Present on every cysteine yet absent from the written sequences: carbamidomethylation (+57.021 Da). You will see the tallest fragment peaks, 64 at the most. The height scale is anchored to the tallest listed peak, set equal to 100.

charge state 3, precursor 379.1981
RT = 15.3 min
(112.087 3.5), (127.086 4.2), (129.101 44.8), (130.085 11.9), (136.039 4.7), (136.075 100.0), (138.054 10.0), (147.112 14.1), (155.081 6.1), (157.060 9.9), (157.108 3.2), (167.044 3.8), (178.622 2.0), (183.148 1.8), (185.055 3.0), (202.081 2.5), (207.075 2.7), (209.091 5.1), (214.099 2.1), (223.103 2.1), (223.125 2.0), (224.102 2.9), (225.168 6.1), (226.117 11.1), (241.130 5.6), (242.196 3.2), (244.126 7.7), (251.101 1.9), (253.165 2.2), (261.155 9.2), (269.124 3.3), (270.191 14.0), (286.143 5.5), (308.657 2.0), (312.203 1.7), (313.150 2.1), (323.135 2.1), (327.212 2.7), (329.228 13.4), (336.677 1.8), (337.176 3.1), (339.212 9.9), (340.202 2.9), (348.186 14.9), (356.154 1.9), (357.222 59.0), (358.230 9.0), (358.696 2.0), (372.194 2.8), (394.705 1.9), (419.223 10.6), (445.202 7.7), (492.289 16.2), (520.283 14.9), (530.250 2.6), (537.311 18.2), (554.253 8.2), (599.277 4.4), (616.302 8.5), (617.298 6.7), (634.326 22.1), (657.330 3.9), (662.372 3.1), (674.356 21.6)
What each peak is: 112.09 = Imm-R-NH3, 127.09 = b2-NH3²⁺, 129.10 = y1-H2O, 130.09 = y1-NH3, 136.08 = Imm-Y, 147.11 = y1, 155.08 = int(T[-18.0106]A), 202.08 = int(SN), 242.20 = a2, 244.13 = y2-NH3, 251.10 = int(SY), 253.17 = b2-NH3, 261.16 = y2, 269.12 = int(NT[-18.0106]A), 270.19 = b2, 308.66 = y6²⁺, 329.23 = a3, 339.21 = b3-H2O, 348.19 = y3, 356.15 = int(NT[-18.0106]AS), 357.22 = b3, 394.71 = b7²⁺, 419.22 = y4, 492.29 = a4, 520.28 = b4, 599.28 = y6-NH3, 616.30 = y6, 617.30 = b5-NH3, 634.33 = b5
Leading candidate: RLSYNT[-18.0106]ASNK, 0.90
Modified residues: dehydration on T6 | Elemental formula: C48H78N16O16 | Calculated mass: 1134.5782 Da | Precursor mass error: -5.0 ppm | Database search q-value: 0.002 | Organism: Homo sapiens | Neutral mass: 1134.572 Da

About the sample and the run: Biological source: Homo sapiens. Protein digestion was performed with trypsin. Instrument and fragmentation method: Orbitrap Exploris 480, HCD.